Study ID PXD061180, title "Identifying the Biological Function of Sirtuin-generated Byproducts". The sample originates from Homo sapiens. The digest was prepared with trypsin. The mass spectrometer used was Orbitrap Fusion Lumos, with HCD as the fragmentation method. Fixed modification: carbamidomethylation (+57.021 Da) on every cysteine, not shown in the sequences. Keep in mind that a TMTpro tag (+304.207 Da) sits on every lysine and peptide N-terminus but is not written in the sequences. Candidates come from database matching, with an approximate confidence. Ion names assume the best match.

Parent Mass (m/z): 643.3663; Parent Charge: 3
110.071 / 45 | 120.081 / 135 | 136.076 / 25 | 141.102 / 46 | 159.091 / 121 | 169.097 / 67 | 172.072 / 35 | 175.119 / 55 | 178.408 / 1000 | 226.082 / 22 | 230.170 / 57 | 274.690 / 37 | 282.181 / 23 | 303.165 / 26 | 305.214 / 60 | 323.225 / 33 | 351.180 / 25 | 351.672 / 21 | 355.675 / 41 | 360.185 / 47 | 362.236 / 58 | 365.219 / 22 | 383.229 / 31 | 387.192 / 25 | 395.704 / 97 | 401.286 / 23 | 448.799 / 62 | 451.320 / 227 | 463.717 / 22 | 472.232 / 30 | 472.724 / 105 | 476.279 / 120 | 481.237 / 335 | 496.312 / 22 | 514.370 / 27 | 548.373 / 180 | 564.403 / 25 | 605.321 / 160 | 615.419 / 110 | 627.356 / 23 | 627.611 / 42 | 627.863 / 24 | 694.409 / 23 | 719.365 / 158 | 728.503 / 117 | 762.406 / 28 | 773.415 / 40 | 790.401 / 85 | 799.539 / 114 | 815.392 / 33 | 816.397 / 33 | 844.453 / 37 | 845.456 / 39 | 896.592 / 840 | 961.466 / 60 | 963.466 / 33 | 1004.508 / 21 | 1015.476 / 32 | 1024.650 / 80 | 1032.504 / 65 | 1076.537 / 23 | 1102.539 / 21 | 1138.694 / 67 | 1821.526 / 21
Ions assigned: 175.119 y1+; 401.286 y3+; 514.370 y4+; 615.419 y5+; 728.503 y6+; 799.539 y7+; 896.592 y8+; 448.799 y8++; 1024.650 y10+; 1138.694 y11+; 362.236 b1+; 476.279 b2+; 605.321 b3+; 719.365 b4+; 790.401 b5+; 961.466 b7+; 1032.504 b8+; 1015.476 b8-NH3+; 762.406 a5+; 1004.508 a8+; 282.181 PAI internal; 383.229 PAIT internal; 496.312 PAITL internal; 305.214 intact tag
Rank 1: GNENANGAPAITLLIR (0.99)
Molecular formula: C77[13C]7H143N23[15N]2O26 | Calculated monoisotopic mass: 1927.0812 Da | Error: -2.1 ppm | Protein match: FACT complex subunit SPT16 (SUPT16H, Q9Y5B9) | Species: Homo sapiens | Order not shown by the fragments: none